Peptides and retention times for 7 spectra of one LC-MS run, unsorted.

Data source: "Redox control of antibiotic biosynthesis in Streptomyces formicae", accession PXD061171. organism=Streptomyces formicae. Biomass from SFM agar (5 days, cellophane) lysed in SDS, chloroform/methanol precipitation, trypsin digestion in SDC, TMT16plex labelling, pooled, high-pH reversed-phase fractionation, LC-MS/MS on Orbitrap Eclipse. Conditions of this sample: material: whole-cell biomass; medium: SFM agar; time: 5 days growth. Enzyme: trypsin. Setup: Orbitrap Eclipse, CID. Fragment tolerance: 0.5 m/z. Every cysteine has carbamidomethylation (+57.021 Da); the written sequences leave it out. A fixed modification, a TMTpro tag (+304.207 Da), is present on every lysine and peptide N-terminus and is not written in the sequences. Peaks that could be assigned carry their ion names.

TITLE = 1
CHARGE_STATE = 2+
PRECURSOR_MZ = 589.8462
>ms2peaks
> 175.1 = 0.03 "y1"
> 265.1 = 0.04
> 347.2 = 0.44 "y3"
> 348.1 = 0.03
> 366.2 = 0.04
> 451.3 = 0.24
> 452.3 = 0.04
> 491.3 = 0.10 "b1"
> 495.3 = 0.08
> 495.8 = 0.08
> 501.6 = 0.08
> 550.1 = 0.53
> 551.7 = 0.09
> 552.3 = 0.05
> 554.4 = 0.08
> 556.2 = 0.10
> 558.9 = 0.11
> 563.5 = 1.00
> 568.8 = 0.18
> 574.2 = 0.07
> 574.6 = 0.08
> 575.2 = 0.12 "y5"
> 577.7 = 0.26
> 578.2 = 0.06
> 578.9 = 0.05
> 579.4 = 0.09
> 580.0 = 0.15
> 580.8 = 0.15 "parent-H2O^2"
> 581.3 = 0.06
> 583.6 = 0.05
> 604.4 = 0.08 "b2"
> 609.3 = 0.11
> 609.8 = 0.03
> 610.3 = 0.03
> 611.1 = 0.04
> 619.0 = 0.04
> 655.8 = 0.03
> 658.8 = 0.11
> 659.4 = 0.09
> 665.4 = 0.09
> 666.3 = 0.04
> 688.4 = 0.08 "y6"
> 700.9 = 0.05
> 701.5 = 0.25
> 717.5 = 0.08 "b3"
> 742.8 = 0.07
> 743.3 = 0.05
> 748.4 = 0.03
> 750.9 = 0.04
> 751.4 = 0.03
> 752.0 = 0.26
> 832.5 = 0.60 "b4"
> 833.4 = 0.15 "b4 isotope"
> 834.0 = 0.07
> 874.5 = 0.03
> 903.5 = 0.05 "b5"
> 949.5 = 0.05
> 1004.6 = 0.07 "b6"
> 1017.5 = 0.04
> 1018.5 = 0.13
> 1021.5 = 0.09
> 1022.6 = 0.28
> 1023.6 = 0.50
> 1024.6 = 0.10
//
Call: WIIDATR
Estimated confidence: 99%
tR = 75.8 min

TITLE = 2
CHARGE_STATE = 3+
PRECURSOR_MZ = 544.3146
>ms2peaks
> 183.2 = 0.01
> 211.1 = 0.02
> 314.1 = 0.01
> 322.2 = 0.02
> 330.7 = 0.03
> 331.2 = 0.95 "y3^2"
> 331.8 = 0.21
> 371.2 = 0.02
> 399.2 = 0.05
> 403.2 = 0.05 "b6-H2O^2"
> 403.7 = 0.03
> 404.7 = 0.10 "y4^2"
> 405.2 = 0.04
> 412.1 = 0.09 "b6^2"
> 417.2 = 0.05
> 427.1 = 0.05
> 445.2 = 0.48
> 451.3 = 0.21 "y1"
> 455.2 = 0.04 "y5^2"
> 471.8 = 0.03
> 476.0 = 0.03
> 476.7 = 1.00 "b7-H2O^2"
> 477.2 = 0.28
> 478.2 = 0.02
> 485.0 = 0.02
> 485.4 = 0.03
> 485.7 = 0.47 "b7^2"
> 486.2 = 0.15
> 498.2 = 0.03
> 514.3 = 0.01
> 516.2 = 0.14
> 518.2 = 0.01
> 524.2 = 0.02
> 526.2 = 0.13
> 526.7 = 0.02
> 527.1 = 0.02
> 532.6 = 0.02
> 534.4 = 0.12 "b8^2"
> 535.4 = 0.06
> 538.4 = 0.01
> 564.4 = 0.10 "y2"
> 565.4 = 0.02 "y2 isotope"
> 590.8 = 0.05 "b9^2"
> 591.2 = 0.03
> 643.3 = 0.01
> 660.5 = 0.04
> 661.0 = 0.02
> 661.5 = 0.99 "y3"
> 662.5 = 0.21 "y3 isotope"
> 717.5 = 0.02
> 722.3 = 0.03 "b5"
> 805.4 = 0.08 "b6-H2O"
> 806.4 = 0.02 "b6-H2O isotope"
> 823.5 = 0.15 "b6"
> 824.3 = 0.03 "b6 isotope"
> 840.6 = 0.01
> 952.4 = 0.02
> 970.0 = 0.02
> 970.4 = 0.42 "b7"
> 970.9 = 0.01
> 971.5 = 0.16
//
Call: SSGGETFPLK
Estimated confidence: 99%
tR = 66.8 min

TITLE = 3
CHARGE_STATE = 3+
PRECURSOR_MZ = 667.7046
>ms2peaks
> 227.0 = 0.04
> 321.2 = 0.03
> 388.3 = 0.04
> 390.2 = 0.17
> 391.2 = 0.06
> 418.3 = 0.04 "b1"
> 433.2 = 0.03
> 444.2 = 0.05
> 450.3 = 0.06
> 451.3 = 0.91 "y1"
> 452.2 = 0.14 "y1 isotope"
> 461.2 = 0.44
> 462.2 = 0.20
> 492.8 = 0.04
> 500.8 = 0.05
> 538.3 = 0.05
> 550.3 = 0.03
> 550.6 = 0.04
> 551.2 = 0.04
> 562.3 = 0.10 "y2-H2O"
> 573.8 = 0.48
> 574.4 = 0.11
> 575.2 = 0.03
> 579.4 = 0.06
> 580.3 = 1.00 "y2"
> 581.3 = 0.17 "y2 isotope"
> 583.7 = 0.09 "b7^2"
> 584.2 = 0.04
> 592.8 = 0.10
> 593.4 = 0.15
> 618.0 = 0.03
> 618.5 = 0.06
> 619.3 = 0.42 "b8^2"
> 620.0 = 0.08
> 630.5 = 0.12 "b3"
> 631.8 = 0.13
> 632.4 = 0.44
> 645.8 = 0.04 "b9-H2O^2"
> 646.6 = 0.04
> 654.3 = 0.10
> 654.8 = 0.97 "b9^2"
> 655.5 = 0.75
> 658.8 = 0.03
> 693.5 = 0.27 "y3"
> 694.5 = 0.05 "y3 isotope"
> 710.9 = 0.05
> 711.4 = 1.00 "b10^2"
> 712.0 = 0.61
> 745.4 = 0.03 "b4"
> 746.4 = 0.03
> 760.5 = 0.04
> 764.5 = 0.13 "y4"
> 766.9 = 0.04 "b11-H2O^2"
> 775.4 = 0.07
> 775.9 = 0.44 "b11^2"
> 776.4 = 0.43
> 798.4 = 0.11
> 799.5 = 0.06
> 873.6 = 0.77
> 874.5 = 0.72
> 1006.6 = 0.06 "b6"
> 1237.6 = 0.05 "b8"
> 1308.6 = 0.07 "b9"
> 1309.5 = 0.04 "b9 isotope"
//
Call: LLVDTCCAALEK
Estimated confidence: 99%
tR = 79.9 min

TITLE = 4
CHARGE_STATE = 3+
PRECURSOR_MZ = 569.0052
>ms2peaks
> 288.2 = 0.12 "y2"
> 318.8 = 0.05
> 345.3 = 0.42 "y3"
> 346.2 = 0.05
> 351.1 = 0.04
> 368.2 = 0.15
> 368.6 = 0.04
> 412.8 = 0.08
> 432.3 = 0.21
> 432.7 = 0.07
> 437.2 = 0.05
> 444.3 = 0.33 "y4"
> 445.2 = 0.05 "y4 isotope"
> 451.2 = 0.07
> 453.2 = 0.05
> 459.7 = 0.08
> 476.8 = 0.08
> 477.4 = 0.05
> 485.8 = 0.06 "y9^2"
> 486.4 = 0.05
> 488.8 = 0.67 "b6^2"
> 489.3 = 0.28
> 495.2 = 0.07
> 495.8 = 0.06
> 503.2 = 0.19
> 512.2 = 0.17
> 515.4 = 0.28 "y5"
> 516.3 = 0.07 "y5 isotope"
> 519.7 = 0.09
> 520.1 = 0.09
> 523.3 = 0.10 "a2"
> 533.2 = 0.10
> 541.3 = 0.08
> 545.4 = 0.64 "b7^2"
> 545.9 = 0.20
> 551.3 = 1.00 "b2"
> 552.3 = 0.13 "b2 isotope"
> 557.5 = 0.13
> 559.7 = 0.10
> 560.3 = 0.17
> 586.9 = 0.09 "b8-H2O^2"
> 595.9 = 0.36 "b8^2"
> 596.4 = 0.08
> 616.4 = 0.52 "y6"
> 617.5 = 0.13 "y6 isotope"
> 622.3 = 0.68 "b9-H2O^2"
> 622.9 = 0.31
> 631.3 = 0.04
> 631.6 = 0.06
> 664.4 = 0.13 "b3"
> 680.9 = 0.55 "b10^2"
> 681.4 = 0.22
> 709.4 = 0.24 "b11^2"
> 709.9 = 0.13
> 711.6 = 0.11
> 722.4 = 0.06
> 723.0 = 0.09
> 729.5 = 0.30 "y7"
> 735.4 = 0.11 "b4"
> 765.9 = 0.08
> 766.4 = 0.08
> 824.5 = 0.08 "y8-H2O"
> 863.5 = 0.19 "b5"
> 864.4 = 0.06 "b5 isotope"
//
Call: MDIAQLLTAVGLR
Estimated confidence: 99%
tR = 111.0 min

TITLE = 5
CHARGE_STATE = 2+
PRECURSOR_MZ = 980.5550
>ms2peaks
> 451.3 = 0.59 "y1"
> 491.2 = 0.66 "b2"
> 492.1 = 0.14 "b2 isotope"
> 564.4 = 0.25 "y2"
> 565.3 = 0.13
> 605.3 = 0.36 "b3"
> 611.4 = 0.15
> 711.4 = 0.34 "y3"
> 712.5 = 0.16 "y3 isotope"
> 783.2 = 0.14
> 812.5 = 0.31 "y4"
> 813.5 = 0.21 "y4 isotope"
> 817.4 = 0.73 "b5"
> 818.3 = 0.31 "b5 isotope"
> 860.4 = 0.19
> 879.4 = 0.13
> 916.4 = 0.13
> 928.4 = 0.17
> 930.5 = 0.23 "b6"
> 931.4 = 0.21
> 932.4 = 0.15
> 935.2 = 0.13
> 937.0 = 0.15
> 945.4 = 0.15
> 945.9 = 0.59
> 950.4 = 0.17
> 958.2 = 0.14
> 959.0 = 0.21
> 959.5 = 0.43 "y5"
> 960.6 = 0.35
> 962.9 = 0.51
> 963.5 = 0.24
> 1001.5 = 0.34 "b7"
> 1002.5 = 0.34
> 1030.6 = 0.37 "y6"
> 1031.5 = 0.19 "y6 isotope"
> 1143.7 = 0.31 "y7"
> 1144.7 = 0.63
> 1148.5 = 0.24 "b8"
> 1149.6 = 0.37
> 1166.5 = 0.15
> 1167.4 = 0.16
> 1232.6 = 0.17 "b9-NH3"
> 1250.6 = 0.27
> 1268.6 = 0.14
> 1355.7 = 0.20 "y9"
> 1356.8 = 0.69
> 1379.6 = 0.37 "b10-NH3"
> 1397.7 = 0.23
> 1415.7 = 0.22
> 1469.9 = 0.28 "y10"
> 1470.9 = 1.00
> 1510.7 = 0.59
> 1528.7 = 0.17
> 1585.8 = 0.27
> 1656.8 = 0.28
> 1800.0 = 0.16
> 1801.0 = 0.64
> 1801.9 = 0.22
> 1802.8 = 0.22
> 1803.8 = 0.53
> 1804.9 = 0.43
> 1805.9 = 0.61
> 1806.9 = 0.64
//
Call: ADNPDLAFTFIK
Estimated confidence: 99%
tR = 92.2 min

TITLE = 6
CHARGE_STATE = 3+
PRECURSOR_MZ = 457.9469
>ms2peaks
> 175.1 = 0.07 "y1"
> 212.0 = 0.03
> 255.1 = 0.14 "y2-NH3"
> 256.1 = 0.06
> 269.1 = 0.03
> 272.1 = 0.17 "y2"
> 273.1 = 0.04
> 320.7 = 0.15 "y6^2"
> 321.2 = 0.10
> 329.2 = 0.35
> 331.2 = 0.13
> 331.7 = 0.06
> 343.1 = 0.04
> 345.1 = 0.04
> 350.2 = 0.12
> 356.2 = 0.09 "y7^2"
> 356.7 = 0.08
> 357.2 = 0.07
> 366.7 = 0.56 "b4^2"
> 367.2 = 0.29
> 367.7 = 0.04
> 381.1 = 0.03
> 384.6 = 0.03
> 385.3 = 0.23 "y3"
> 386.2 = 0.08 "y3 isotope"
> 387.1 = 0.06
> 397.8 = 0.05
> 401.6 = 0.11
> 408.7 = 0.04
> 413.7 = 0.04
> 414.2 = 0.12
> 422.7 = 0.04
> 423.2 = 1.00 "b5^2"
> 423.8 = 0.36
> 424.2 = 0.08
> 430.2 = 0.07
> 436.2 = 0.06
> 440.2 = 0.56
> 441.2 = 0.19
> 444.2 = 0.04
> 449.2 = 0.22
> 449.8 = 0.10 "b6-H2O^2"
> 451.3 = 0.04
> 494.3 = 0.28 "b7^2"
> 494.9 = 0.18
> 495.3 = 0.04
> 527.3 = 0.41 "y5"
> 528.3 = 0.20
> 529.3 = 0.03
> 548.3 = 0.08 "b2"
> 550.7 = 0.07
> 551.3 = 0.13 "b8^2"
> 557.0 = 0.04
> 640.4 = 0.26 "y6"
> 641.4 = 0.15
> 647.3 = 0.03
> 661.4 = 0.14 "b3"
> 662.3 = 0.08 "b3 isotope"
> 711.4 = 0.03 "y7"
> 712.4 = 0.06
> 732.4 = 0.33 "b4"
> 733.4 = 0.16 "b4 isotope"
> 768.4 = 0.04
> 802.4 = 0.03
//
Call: ENIALAALPR
Estimated confidence: 99%
tR = 74.3 min

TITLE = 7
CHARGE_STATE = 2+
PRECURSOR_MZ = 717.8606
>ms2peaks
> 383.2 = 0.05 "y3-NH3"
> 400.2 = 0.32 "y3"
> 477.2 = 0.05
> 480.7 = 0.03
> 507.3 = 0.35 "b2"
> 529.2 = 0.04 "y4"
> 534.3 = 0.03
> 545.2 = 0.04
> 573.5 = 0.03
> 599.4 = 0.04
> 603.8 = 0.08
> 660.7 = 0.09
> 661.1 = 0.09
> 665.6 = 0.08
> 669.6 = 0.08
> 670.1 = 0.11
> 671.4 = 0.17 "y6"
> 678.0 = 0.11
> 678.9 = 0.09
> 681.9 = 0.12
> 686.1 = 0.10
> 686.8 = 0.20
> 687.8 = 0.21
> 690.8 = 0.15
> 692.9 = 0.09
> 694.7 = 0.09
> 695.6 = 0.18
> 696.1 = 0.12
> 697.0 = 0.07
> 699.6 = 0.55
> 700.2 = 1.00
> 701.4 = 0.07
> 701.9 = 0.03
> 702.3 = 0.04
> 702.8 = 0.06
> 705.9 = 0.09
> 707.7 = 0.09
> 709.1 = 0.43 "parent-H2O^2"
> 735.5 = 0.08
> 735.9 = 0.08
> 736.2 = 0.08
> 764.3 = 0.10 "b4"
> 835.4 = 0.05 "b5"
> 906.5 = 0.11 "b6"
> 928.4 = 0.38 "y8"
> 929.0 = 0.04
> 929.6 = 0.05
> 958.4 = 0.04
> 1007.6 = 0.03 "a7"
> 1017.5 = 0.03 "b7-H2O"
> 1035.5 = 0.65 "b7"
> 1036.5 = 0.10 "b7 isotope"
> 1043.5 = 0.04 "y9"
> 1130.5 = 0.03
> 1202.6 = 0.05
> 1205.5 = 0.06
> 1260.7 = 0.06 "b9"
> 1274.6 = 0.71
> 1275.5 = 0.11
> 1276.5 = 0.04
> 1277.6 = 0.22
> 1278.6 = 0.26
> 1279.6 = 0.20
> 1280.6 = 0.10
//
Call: SDQEAAEPQR
Estimated confidence: 99%
tR = 29.5 min